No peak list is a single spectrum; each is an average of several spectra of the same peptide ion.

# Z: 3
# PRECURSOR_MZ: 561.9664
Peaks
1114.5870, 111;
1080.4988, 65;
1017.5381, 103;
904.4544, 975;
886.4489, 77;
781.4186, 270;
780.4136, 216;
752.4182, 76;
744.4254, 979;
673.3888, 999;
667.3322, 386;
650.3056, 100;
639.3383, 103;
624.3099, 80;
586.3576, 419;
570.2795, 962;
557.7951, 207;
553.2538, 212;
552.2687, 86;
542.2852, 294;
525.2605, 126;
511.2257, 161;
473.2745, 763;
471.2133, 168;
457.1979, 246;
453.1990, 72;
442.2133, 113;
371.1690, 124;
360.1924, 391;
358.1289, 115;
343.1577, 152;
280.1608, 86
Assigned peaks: y3 +GQR (360.1924), y4 +I (473.2745), y5 +I (586.3576), y6 +S (673.3888), y7 +A (744.4254), y8 +C[Carbamidomethyl] (904.4544), y9 +I (1017.5381), y10 +P (1114.5870), y10²⁺ (557.7951), b3 +VQD (343.1577), b4 +N (457.1979), b5 +I (570.2795), b6 +P (667.3322), b7 +I (780.4136), y8-H2O (886.4489), b5-H2O (552.2687), b5-NH3 (553.2538), b6-NH3 (650.3056), b10-H2O (1080.4988), a5 (542.2852), a6 (639.3383), a7 (752.4182), int(QDN) (358.1289), int(PIC[Carbamidomethyl]) (371.1690), int(QDNI) (471.2133)
Best hit: VQDNIPIC[Carbamidomethyl]ASIIGQR 0.99
Formula: C71H122N22O23S | Theoretical neutral mass: 1682.8774 Da | Intensity explained: 90%

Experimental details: Sampled organism(s): Zea mays. The data were collected using CID fragmentation.